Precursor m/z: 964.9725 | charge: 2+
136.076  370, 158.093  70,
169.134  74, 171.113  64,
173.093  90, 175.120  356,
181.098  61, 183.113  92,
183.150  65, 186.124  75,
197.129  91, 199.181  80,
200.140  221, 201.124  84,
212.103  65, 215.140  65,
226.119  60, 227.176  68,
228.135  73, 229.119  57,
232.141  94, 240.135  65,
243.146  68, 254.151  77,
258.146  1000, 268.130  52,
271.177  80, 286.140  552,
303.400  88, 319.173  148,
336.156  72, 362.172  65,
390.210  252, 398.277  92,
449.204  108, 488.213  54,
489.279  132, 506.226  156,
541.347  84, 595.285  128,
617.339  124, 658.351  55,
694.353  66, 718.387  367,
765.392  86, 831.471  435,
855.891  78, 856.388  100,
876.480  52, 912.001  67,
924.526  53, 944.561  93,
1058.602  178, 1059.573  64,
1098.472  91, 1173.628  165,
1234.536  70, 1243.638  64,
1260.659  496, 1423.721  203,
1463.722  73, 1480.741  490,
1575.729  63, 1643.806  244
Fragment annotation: 175.120 is y1 +R | 232.141 is y2 +G | 319.173 is y3 +S | 390.210 is y4 +A | 489.279 is y5 +V | 617.339 is y6 +Q | 718.387 is y7 +T | 831.471 is y8 +I | 944.561 is y9 +I | 1058.602 is y10 +N | 1173.628 is y11 +D | 1260.659 is y12 +S | 1423.721 is y13 +Y | 1480.741 is y14 +G | 1643.806 is y15 +Y | 286.140 is b2 +D(cam)L | 449.204 is b3 +Y | 506.226 is b4 +G | 1098.472 is b9 | 158.093 is y1-NH3 | 1243.638 is y12-NH3 | 1463.722 is y14-NH3 | 268.130 is b2-H2O | 488.213 is b4-H2O | 258.146 is a2 | 171.113 is internal-VA | 197.129 is internal-IT-H2O | 199.181 is internal-II-CO | 200.140 is internal-NI-CO | 215.140 is internal-IT | 227.176 is internal-II | 228.135 is internal-NI | 136.076 is immonium Y
Sequences that fit:
  D(cam)LYGYSDNIITQVASGR	35%
  (cam)-DLYGYSDNIITQVASGR	35%
The fragments leave the site open.
Precursor neutral mass: 1927.930 Da

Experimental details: The sample originates from Methanococcus maripaludis. Sample conditions: strain: JJ (DSM 2067); genome: CP026606; material: cells; medium: McSe medium. The enzyme used for digestion was trypsin. How were the spectra acquired? On Q Exactive, using HCD.